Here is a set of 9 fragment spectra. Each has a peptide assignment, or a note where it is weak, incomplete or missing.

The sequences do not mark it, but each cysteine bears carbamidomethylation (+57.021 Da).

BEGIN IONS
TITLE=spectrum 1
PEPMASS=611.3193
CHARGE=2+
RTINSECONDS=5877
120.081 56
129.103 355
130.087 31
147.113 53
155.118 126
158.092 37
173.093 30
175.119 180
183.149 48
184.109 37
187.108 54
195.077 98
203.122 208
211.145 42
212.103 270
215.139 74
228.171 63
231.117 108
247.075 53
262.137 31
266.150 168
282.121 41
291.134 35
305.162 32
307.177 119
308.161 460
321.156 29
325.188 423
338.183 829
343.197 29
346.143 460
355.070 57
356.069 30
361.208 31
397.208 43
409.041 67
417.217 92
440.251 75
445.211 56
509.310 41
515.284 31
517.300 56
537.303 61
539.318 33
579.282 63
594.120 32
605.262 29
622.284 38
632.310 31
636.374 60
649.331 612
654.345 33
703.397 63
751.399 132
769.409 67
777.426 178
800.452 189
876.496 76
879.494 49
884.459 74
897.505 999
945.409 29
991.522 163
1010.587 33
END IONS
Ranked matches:
#1 VMDVKPVDYR (confidence 99%)
Interpreted peaks:
- y2, 338.183
- y5, 649.331
- b3, 346.143
- a2, 203.122
- y1, 175.119
- y6, 777.426
- y8, 991.522
- b2, 231.117
- a4, 417.217
- y7, 876.496
- internal DVKP, 440.251
- b8, 884.459
- b4, 445.211
- y1-NH3, 158.092
- y5-NH3, 632.310
- internal DVK, 343.197
- y2-NH3, 321.156

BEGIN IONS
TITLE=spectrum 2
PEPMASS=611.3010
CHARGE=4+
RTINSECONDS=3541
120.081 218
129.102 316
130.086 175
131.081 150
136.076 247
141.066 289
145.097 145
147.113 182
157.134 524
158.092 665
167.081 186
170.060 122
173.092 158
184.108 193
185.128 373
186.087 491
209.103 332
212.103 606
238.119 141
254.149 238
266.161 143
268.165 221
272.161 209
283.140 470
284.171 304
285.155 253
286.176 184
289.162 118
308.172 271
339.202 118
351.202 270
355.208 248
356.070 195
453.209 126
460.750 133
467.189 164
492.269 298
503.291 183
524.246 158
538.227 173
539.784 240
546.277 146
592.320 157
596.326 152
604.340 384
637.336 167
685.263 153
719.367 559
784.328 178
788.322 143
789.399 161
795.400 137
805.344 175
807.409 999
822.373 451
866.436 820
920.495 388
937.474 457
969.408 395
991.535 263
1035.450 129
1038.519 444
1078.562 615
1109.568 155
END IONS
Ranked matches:
#1 NAVAHVDDM[Oxidation]PNALSALSDLHAHK (confidence 99%)
Interpreted peaks:
- y7, 807.409
- a2, 158.092
- y10, 1078.562
- b2, 186.087
- internal PNA, 283.140
- b8, 822.373
- b9, 969.408
- y8, 920.495
- y1-H2O, 129.102
- y2, 284.171
- y4, 492.269
- internal VAH, 308.172
- y9, 991.535
- b3, 285.155
- y3, 355.208
- y10++, 539.784
- internal ALS-H2O, 254.149
- internal ALS, 272.161
- y1, 147.113
- y1-NH3, 130.086
- b8-NH3, 805.344
- internal HVDD, 467.189
- y7-H2O, 789.399
- b6, 592.320
- y11++, 596.326
- y2-H2O, 266.161
- y8++, 460.750
- internal SDLH, 453.209

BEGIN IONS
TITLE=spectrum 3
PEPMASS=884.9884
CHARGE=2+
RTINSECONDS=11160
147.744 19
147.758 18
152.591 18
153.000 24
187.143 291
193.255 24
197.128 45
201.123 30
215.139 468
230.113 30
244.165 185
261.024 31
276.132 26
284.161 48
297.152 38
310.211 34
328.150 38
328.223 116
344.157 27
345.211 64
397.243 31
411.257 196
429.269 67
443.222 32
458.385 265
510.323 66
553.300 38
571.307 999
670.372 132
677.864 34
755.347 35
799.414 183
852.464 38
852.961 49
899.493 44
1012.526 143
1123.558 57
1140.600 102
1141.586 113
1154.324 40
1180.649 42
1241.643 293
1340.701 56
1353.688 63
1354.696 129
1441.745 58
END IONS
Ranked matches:
#1 TLLTVTQNVEVPETPK (confidence 99%)
Interpreted peaks:
- y5, 571.307
- b2, 215.139
- y11, 1241.643
- a2, 187.143
- b4-H2O, 411.257
- y2, 244.165
- y7, 799.414
- y9, 1012.526
- y6, 670.372
- b3, 328.223
- y10, 1140.600
- b4, 429.269
- b5-H2O, 510.323
- y3, 345.211
- y13, 1441.745
- y10-NH3, 1123.558
- y12, 1340.701
- b2-H2O, 197.128
- b11-H2O, 1180.649
- internal PET, 328.150
- y5-H2O, 553.300
- b3-H2O, 310.211
- internal VTQN, 443.222
- internal TQ, 230.113
- internal TV, 201.123
- internal TQN, 344.157

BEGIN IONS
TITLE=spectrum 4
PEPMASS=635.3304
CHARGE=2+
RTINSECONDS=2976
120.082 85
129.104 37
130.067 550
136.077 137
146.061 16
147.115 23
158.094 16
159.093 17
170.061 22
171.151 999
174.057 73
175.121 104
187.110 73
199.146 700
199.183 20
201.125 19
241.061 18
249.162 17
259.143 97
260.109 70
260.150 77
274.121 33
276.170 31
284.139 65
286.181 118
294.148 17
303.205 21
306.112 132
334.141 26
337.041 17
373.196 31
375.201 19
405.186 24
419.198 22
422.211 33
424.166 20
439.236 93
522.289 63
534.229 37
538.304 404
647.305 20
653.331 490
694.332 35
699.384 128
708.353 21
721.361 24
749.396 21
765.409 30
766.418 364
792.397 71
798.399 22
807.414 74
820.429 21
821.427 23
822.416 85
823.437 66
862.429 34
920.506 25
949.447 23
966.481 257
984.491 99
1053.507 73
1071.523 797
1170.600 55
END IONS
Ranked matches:
#1 [Acetyl]-RSFAIDYVEK (confidence 25%)
#2 RSFAIDYVEK[Acetyl] (confidence 15%)
#3 none of these (confidence 60%)
Too few site-determining ions to place the modification firmly.
Interpreted peaks under the best match:
- y9, 1071.523
- y8-H2O, 966.481
- imm Y, 136.077
- y8, 984.491
- imm F, 120.082
- y9-H2O, 1053.507
- y1-H2O, 129.104
- y1, 147.115

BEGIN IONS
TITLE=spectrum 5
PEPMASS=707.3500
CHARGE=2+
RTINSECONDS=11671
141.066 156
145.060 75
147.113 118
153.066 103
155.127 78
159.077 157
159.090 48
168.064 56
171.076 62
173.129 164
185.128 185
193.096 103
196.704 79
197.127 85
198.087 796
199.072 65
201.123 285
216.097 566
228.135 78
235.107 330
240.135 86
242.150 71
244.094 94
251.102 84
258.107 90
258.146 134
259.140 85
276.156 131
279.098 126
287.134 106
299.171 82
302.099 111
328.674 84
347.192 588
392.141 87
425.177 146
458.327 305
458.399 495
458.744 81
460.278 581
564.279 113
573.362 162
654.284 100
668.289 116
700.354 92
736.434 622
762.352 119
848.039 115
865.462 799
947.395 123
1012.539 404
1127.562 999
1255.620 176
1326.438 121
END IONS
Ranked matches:
#1 ASGAN[Deamidated]FEYIIAEK (confidence 99%)
Interpreted peaks:
- y9, 1127.562
- y7, 865.462
- b3-H2O, 198.087
- y6, 736.434
- y3, 347.192
- y4, 460.278
- b3, 216.097
- y8, 1012.539
- internal IA, 185.128
- y11, 1255.620
- y5, 573.362
- b2, 159.077
- b2-H2O, 141.066
- y2-H2O, 258.146
- y2, 276.156
- y1, 147.113
- y9++, 564.279
- b4, 287.134
- internal GAN[Deamidated], 244.094
- a4, 259.140
- internal SG, 145.060

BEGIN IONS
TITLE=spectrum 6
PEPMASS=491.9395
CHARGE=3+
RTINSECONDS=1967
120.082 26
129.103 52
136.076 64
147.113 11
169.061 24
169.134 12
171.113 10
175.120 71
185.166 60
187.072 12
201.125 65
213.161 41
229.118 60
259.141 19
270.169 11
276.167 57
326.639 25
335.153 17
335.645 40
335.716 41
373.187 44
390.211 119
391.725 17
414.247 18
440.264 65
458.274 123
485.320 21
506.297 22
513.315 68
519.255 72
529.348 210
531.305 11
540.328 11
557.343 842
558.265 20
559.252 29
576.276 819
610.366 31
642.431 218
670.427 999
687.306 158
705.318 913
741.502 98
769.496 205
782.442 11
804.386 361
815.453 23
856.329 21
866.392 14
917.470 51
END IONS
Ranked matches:
#1 RSITVLVEGENTR (confidence 99%)
Interpreted peaks:
- b6, 670.427
- y6, 705.318
- b5, 557.343
- y5, 576.276
- y7, 804.386
- a6, 642.431
- a5, 529.348
- b7, 769.496
- y6-H2O, 687.306
- b4, 458.274
- y3, 390.211
- a7, 741.502
- y4, 519.255
- y1, 175.120
- internal SI, 201.125
- b4-H2O, 440.264
- internal VE, 229.118
- internal VL-CO, 185.166
- y2, 276.167
- y8, 917.470
- y3-NH3, 373.187
- b6++, 335.716
- internal VL, 213.161
- y5-NH3, 559.252
- internal EG-H2O, 169.061
- y5-H2O, 558.265
- y2-NH3, 259.141
- internal EG, 187.072
- b5-H2O++, 270.169

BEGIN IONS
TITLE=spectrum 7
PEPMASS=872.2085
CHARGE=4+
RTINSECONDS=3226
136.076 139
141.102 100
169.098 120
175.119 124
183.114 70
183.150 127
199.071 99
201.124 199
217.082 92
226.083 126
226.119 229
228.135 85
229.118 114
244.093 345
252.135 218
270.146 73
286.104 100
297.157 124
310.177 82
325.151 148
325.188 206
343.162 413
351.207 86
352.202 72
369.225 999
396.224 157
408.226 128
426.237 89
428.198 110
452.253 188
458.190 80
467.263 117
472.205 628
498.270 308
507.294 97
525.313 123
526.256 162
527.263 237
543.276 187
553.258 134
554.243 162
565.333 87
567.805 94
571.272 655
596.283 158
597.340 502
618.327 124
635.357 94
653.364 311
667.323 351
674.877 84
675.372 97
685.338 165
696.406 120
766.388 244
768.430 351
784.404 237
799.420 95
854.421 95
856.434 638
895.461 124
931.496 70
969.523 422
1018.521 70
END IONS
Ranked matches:
#1 DLNEVPQVTVQ[Deamidated]PASTVQKPGGTVILGCVVEPPR (confidence 35%)
#2 DLNEVPQVTVQPASTVQ[Deamidated]KPGGTVILGCVVEPPR (confidence 30%)
#3 DLNEVPQVTVQPASTVQKPGGTVILGCVVEPPR isolated at M+1 (confidence 20%)
#4 none of these (confidence 15%)
Interpreted peaks under the best match:
- y3, 369.225
- b5, 571.272
- y7, 856.434
- b4, 472.205
- y5, 597.340
- b3, 343.162
- internal NE, 244.093
- y4, 498.270
- internal PQ, 226.119
- internal VPQ, 325.188
- a2, 201.124
- a5, 543.276
- b5-NH3, 554.243
- b3-H2O, 325.151
- b5-H2O, 553.258
- internal NE-H2O, 226.083
- y1, 175.119
- b8, 895.461
- y6, 696.406
- internal PA, 169.098
- b2, 229.118
- internal PA-CO, 141.102
- internal PQVT, 426.237
- internal LN, 228.135
- y3-NH3, 352.202

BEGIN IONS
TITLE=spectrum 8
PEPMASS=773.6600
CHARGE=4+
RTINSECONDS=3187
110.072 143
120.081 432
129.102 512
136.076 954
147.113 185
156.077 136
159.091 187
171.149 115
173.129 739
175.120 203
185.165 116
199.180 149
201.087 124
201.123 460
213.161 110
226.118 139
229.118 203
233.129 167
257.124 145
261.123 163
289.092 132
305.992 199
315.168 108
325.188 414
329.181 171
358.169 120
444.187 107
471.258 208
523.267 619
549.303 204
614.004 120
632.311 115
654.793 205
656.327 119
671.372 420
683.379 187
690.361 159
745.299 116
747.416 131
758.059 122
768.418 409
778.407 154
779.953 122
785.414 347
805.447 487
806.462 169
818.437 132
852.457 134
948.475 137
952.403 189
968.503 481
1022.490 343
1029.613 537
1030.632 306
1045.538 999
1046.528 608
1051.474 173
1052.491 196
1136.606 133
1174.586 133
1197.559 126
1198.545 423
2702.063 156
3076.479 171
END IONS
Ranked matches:
#1 SKLEFSIYPAPQVSTAVVEPYNSILTTH (confidence 90%)
Interpreted peaks:
- y9, 1045.538
- imm Y, 136.076
- y9++, 523.267
- b7, 805.447
- b8, 968.503
- imm F, 120.081
- y6, 671.372
- internal PQV, 325.188
- y7, 785.414
- y4, 471.258
- y2, 257.124
- imm H, 110.072
- y8, 948.475
- y1, 156.077
- b10, 1136.606
- y10, 1174.586
- y3, 358.169
- internal QVS, 315.168

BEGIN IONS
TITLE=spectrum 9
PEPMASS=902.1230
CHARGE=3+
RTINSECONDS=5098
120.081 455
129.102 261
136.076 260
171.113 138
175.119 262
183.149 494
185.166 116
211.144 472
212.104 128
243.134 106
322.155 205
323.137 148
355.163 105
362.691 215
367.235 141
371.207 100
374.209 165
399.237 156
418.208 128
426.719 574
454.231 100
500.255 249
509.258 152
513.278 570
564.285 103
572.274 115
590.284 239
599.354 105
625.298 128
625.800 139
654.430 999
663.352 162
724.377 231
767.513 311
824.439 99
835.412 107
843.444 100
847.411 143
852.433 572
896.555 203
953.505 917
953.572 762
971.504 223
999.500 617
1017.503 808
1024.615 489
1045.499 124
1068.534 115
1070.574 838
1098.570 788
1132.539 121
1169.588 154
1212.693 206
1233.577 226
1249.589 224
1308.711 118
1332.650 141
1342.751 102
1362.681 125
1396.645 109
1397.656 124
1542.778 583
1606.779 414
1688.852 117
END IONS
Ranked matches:
#1 RIENPNQFVPLYTDPQEVLEM[Oxidation]R (confidence 99%)
Interpreted peaks:
- y8-CH4SO, 953.505
- a9, 1070.574
- y8, 1017.503
- b9, 1098.570
- b8, 999.500
- y13-CH4SO, 1542.778
- b7++, 426.719
- b7, 852.433
- b4, 513.278
- internal PL-CO, 183.149
- internal PL, 211.144
- imm F, 120.081
- y13, 1606.779
- y1, 175.119
- imm Y, 136.076
- b8++, 500.255
- internal PLYTD, 590.284
- b6, 724.377
- y10, 1233.577
- a8, 971.504
- b6++, 362.691
- y2, 322.155
- internal PLY, 374.209
- y5, 663.352
- b3, 399.237
- y10-CH4SO, 1169.588
- y8++, 509.258
- y11-CH4SO, 1332.650
- internal NP, 212.104
- b7-NH3++, 418.208
- y11 M+1, 1397.656
- y9, 1132.539
- b11, 1308.711
- y9-CH4SO, 1068.534
- y11, 1396.645
- b7-NH3, 835.412
- internal IE, 243.134
- y5-CH4SO, 599.354
- internal PQE, 355.163
- y4, 564.285
- internal IENP, 454.231
- a7, 824.439

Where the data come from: organism=Homo sapiens. MS2 fragmentation method: HCD.